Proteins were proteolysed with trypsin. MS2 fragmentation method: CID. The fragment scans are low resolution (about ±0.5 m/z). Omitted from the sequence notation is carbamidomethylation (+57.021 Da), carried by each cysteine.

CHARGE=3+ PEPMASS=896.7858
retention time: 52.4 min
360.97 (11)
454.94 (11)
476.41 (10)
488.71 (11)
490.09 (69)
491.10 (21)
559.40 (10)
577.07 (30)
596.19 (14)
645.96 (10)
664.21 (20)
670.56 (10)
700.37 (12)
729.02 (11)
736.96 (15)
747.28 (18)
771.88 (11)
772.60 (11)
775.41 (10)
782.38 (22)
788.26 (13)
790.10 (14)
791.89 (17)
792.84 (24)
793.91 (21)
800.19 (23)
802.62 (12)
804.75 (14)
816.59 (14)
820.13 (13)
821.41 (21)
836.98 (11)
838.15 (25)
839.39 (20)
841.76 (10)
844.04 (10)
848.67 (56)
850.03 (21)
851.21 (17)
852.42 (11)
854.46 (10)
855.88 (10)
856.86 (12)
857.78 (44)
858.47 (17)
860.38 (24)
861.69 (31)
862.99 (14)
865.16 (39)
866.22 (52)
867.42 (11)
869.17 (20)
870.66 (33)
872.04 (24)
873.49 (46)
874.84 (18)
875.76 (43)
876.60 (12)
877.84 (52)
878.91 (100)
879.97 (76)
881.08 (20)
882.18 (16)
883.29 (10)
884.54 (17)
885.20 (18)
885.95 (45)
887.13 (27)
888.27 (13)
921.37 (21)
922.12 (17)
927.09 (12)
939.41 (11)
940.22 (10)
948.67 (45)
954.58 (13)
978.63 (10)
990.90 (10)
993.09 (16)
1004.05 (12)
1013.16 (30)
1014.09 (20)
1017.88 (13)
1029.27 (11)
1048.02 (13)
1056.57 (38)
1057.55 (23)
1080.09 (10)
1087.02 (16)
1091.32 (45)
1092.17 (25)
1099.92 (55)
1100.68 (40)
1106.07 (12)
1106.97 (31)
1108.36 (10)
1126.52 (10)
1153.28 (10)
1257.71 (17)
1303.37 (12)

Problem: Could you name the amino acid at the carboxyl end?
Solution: Arginine, R.

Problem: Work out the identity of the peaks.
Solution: y10 at 1106.97; b7 at 792.84; b12++ at 670.56; b17++ at 948.67; b19++ +ES at 1056.57; b16-H2O++ at 875.76; b20-H2O++ at 1091.32

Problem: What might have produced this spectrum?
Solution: LVQVRPVSEVTMDQNAQESSPFAR
Match confidence: 99%

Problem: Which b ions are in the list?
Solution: b7, b12, b17 and b19.